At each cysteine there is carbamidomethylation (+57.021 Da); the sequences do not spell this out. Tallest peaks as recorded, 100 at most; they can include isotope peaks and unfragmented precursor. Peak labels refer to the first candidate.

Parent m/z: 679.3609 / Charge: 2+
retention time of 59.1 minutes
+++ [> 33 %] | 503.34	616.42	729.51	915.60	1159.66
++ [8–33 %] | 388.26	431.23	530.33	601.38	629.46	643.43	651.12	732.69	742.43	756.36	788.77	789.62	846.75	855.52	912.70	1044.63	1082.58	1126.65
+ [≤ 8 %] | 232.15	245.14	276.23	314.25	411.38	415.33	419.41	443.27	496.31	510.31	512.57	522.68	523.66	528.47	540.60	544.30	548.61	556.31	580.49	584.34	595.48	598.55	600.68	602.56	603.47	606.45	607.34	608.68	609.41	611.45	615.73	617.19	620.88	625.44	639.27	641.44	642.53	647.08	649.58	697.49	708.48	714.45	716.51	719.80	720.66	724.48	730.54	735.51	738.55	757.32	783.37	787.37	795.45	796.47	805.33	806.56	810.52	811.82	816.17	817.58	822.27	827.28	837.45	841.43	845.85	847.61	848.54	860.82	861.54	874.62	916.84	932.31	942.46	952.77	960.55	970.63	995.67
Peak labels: 232.15 [y_2+]; 388.26 [y_3+]; 503.34 [y_4+]; 616.42 [y_5+]; 729.51 [y_6+]; 915.60 [y_7+]; 1044.63 [y_8+]; 1159.66 [y_9+]; 314.25 [b_3+]; 443.27 [b_4+]; 629.46 [b_5+]; 742.43 [b_6+]; 855.52 [b_7+]; 970.63 [b_8+]; 1126.65 [b_9+]; 611.45 [b_5-H2O+]; 724.48 [b_6-H2O+]; 837.45 [b_7-H2O+]; 415.33 [a_4+]; 601.38 [a_5+]; 730.54 [y_6+ iso1]
Leading candidate: VVDEWLLDK(+27.99)GR (confidence 90%)
Precursor error: +2.6 ppm
Bond coverage: 8 of 10
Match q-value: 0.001
Neutral mass: 1356.707 Da
Order taken from the database: G10-R11

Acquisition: The study covers Mus musculus and Rattus norvegicus. Sample conditions: material: brain membrane fraction; treatment: affinity purification with anti-NRX1-3; method: Orbitrap Elite, CID top10. Digestion of the proteins employed trypsin. Spectra were acquired by CID fragmentation. Low-resolution MS/MS; allow 0.5 m/z on fragment masses.